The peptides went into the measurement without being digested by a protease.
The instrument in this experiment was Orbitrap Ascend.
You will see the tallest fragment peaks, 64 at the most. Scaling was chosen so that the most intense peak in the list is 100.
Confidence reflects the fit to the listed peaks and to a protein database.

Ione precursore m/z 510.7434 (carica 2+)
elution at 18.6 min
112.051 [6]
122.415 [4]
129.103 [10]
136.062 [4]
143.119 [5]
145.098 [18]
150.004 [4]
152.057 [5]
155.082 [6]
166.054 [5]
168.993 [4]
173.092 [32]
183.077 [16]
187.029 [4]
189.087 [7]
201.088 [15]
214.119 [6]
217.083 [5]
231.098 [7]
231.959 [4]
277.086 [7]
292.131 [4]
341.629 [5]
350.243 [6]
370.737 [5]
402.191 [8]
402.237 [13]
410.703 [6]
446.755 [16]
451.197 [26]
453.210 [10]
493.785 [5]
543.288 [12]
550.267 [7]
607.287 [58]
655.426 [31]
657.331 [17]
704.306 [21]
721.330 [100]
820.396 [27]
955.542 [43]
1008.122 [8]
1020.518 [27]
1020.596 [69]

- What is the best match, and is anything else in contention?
  EAVNGVREM[Oxidation], secure, 99%

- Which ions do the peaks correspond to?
  166.054 = y1; 173.092 = a2; 183.077 = b2-18; 201.088 = b2; 214.119 = int VN; 231.098 = y2-64; 277.086 = y2-18; 402.191 = y7-17^2; 410.703 = y7^2; 451.197 = y3; 453.210 = b5-18; 543.288 = y5-64; 550.267 = y4; 607.287 = y5; 657.331 = y6-64; 704.306 = y6-17; 721.330 = y6; 820.396 = y7

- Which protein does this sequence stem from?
  Eukaryotic translation initiation factor 4 gamma 2 (EIF4G2, P78344), residues 563 to 571.

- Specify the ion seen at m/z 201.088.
  You are looking at b2 at m/z 201.088, which corresponds to the first 2 residues (EA), charge 1+.

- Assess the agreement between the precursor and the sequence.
  Expected m/z 510.7426; deviation +1.6 ppm.

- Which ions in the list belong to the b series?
  b2.